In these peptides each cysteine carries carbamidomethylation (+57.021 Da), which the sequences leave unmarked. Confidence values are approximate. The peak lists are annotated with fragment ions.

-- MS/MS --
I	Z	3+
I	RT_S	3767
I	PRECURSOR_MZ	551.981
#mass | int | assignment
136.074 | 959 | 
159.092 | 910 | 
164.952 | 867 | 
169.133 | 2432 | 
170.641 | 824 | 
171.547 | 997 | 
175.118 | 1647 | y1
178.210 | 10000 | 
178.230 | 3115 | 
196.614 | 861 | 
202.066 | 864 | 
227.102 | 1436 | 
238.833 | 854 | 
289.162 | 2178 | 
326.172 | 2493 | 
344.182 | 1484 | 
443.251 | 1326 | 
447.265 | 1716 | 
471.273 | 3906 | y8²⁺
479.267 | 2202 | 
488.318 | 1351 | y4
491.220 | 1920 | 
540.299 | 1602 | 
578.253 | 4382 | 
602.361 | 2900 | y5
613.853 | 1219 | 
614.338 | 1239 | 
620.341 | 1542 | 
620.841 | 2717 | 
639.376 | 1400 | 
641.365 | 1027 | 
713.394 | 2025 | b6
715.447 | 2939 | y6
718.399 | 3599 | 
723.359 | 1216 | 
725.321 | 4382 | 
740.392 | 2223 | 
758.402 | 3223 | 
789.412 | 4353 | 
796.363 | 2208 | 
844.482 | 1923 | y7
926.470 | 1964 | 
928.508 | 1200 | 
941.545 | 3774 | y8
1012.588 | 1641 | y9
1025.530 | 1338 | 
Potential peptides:
  AK(+114.04)QVTAPELNSIIR (99%)
Elemental formula: C71H124N22O23
Theoretical neutral mass: 1652.9210 Da
Share of listed intensity explained: 22%
Bond coverage: 7 of 13
Species: Homo sapiens
Measured neutral mass: 1652.921 Da

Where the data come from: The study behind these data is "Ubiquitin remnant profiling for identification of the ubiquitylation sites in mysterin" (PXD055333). The sample was taken from Homo sapiens. The sample: strain: HEK293T; material: cells; extract: K-ε-GG ubiquitin remnant peptide enrichment. Enzyme: trypsin. The instrument was Orbitrap Fusion Lumos, and the fragmentation method was HCD.